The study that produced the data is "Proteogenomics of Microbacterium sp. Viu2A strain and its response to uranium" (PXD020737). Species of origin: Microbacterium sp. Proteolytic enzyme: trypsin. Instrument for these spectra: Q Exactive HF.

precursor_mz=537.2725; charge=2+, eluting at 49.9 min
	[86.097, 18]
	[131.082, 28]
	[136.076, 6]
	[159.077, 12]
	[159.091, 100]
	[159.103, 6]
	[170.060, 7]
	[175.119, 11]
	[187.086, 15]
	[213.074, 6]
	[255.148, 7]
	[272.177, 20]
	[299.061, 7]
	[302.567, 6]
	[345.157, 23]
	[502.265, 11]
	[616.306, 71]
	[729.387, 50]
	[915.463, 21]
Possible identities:
1. SAWLNTPER	0.98
PTMs: none
Precursor error: +0.3 ppm
Matched intensity: 81%
Cleavages seen: 5 of 8
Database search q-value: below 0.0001
Precursor neutral mass: 1072.530 Da
Stretches of unproven order: S1-A2, T6-E8
Fragment ions: immonium W 159.09, y5 616.31, y6 729.39, a2 131.08, b3 345.16, y7 915.46, immonium L/I 86.10, b2 159.08, y1 175.12, y4 502.27